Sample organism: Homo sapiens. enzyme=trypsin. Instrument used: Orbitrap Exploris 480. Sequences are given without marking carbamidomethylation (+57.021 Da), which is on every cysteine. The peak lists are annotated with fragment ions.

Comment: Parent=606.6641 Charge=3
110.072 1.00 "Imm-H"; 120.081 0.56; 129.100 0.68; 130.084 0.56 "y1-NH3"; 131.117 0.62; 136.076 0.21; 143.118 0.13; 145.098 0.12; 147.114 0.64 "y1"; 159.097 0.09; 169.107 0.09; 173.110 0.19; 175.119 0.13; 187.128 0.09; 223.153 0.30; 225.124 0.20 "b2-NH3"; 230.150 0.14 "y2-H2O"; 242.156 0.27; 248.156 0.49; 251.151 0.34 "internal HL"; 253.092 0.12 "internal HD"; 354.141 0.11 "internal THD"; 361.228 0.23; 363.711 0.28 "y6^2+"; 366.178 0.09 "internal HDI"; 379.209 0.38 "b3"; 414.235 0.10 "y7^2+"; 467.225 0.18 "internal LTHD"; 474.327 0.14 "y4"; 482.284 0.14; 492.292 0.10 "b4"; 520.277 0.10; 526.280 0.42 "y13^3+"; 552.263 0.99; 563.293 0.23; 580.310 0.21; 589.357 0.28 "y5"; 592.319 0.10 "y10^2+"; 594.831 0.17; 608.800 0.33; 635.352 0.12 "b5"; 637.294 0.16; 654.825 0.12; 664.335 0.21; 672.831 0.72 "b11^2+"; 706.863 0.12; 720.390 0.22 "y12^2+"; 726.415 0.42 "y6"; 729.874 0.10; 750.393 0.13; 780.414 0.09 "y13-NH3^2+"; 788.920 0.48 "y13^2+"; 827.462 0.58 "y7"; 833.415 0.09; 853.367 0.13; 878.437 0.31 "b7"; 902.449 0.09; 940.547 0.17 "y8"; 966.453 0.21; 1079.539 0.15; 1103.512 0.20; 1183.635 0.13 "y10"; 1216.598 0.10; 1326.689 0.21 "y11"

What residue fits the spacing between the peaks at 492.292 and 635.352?
Between the peaks lies a gap of 143.060, matching glutamate (E) with methylation, for which the residue mass is 143.058.

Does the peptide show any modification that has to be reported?
Yes. Present: methylation on E5.

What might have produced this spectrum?
LQHLE(me)NELTHDIITK - 0.90